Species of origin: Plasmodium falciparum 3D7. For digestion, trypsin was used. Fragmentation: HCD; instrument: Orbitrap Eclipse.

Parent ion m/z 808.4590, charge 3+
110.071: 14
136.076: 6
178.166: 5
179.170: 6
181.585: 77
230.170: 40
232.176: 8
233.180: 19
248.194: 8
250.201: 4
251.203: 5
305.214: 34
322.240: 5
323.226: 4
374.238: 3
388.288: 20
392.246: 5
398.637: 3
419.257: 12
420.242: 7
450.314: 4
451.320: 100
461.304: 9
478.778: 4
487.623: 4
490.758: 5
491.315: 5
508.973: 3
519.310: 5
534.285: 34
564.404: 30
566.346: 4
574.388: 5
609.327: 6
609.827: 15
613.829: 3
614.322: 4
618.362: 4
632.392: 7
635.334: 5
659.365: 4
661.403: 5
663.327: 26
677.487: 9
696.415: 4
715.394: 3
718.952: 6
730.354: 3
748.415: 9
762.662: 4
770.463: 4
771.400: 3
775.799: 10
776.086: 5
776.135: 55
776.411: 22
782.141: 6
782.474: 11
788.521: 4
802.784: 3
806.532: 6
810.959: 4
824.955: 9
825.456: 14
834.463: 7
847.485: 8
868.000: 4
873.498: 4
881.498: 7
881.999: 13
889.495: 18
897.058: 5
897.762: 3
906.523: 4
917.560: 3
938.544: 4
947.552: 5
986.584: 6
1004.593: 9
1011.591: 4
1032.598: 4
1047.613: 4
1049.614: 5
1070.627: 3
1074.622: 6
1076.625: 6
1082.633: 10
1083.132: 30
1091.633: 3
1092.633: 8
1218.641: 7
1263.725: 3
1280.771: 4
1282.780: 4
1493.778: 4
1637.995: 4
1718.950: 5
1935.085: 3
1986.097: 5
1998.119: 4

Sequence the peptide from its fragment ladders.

The neutral mass is 2422.355 Da for the 3+ precursor at m/z 808.4590.

The y-ion series, read from the C-terminus, with a start of 19.018 (water plus a proton):
y1 451.320: +432.302 = K(+304.21)
y2 564.404: +113.084 = L/I
y3 677.487: +113.083 = L/I
y4 806.532: +129.045 = E
What is left from the last y ion to MH+: 1616.83 = an unresolved gap

Starting from a proton (1.007), the b series reads from the N-terminus:
b1 419.257: +418.250 = N with the terminal +304.21
b2 534.285: +115.028 = D
b3 663.327: +129.042 = E
b4 776.411: +113.084 = L/I
b5 889.495: +113.084 = L/I

From b 889.495, y 806.532 and the neutral mass: 728.34 = an unresolved gap

Combined: [+304.2071]-NDELL<gap 728.34>ELLK[+304.2071]. These steps give only the mass of each gap. Any L could be I.

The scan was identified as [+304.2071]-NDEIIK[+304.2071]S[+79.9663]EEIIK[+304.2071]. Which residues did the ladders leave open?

The gap of 728.34 is K[+304.2071]S[+79.9663]E, calculated 728.343.
Calculated mass 2422.354 Da; observed 2422.355 Da.

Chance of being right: 0.99
Assigned peaks: 305.214 = whole tag, 419.257 = b1, 451.320 = y1, 534.285 = b2, 564.404 = y2, 635.334 = a3, 661.403 = b6(2+), 663.327 = b3, 677.487 = y3, 718.952 = y7-H3PO4(2+), 748.415 = a4, 775.799 = precursor-H3PO4(3+), 776.411 = b4, 788.521 = y4-H2O, 802.784 = precursor-NH3(3+), 806.532 = y4, 824.955 = b9-H3PO4(2+), 825.456 = b9-H3PO4(2+) M+1, 881.498 = b10-H3PO4(2+), 881.999 = b10-H3PO4(2+) M+1, 889.495 = b5, 917.560 = y5-H2O, 1004.593 = y6-H3PO4